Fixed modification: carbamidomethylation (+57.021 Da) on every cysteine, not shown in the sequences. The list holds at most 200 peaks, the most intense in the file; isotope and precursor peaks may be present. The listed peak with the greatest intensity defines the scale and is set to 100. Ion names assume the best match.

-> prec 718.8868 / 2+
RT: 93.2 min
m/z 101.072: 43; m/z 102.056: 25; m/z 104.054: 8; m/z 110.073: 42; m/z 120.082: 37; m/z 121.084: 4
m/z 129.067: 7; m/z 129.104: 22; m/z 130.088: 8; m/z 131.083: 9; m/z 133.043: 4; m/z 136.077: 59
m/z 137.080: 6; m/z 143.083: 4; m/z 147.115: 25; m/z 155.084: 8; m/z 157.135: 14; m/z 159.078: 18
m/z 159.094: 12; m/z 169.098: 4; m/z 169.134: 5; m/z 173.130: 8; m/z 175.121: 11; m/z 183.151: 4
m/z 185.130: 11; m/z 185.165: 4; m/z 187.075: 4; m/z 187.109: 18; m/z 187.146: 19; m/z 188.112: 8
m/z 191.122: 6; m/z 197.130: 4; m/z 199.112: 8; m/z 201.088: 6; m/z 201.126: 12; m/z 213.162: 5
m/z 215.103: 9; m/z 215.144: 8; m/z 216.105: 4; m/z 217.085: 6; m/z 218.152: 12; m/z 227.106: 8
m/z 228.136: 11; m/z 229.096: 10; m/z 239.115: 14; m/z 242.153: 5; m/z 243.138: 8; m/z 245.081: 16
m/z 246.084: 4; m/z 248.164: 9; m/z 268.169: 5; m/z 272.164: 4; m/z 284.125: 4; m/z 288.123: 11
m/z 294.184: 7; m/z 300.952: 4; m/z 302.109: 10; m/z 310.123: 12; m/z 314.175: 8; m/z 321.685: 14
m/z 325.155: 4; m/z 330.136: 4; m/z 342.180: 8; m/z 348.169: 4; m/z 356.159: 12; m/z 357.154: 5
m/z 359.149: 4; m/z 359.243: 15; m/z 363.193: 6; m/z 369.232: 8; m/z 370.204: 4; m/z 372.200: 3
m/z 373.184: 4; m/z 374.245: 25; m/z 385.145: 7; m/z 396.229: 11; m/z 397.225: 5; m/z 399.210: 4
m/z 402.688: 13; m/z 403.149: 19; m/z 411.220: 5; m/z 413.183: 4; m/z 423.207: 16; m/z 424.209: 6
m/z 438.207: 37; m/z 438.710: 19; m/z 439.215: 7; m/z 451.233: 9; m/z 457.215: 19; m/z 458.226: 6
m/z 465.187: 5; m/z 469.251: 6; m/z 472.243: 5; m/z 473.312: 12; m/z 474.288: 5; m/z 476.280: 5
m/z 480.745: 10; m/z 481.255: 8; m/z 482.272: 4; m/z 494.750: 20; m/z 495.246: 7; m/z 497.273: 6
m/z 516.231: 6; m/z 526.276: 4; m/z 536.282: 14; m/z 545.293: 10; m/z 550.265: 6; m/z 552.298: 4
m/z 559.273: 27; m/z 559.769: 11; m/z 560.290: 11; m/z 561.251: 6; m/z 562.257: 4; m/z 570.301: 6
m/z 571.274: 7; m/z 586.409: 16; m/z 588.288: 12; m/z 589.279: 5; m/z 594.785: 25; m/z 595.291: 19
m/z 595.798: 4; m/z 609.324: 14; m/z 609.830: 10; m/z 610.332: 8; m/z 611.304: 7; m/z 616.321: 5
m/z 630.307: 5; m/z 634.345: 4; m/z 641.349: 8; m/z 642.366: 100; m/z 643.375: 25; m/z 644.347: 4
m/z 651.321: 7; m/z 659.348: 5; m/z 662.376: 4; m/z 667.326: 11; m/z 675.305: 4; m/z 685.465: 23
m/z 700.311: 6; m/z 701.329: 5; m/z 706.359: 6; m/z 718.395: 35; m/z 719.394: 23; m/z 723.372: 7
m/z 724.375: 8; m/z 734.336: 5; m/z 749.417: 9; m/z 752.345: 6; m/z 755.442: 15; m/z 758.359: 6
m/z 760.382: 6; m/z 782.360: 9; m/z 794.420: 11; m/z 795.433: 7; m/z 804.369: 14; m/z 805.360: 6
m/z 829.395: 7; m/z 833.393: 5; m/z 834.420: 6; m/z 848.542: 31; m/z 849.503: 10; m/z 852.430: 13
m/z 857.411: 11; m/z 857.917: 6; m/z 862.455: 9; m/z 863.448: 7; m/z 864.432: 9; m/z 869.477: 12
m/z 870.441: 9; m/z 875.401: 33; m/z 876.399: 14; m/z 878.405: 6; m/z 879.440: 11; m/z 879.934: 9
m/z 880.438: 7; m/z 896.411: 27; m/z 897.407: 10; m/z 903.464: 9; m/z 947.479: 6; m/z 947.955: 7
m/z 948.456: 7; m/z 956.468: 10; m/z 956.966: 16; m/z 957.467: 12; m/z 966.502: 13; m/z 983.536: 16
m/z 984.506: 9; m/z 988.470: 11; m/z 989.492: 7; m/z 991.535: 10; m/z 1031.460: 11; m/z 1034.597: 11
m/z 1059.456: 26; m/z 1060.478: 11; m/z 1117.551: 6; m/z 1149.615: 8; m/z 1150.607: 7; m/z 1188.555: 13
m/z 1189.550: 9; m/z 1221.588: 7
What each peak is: y1 +K (147.115) | y2 +A (218.152) | y4 +GV (374.245) | y5 +V (473.312) | y7 +VL (685.465) | y8 +Y (848.542) | y9 +W (1034.597) | y10 +D (1149.615) | b2 +TG (159.078) | b3 +E (288.123) | b4 +D (403.149) | y1-18 (129.104) | y1-17 (130.088) | y2-17 (201.126) | y12-18^2 (659.348) | b4-18 (385.145) | a2 (131.083) | immonium E (102.056) | immonium Y (136.077) | immonium W (159.094) | immonium Y 13C (137.080)
Best candidate: TGEDWYVLVGVAK - 0.99
Molecular formula: C67H101N15O20
Theoretical neutral mass: 1435.7347 Da
Intensity explained: 16%
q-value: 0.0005
Organism: Homo sapiens
Observed mass: 1435.759 Da
Cleavage: one end was not made by the enzyme
Residues whose order the peaks leave open: T1-G2, V7-L8, G10-V11

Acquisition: Organism: Homo sapiens. The digesting enzyme was trypsin. The measurements used Q Exactive as the mass spectrometer and HCD for fragmentation.